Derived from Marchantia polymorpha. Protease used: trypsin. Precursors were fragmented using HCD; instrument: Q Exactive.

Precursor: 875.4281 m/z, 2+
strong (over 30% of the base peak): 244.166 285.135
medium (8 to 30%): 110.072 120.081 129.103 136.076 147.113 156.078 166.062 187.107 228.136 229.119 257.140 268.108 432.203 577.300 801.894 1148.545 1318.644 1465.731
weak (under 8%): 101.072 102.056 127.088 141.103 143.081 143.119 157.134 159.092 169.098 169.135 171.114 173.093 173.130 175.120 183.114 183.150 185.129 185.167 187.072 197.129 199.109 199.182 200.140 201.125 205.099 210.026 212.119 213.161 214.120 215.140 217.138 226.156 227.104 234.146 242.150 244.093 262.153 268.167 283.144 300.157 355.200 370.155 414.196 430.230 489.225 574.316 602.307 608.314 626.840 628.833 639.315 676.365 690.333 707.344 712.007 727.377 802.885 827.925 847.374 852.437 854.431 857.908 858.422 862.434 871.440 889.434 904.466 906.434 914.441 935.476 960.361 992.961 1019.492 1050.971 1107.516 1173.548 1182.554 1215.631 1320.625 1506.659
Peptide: FHFGIEDVEVFGEPK
P(correct): 0.99
Modified residues: none | Monoisotopic mass: 1748.8410 Da | Precursor error: +0.4 ppm | Share of listed intensity explained: 57% | Bonds covered: 12 of 14 | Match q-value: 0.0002 | Species: Marchantia polymorpha | Neutral mass: 1748.842 Da | Order not fixed by the main ion series: V8-E9, G12-E13
What each peak is:
  147.11 y1
  244.17 y2
  430.23 y4
  577.30 y5
  676.37 y6
  904.47 y8
  1019.49 y9
  1148.55 y10
  1318.64 y12
  1465.73 y13
  801.89 y14^2
  285.14 b2
  432.20 b3
  489.23 b4
  602.31 b5
  1173.55 b10
  1320.63 b11
  129.10 y1-H2O
  226.16 y2-H2O
  355.20 y3-H2O
  414.20 b3-H2O
  257.14 a2
  574.32 a5
  143.12 internal GI-CO
  171.11 internal GI
  187.07 internal GE
  199.11 internal EP-CO
  201.13 internal VE-CO
  205.10 internal FG
  227.10 internal EP
  229.12 internal VE
  300.16 internal GIE
  102.06 imm. E
  110.07 imm. H
  120.08 imm. F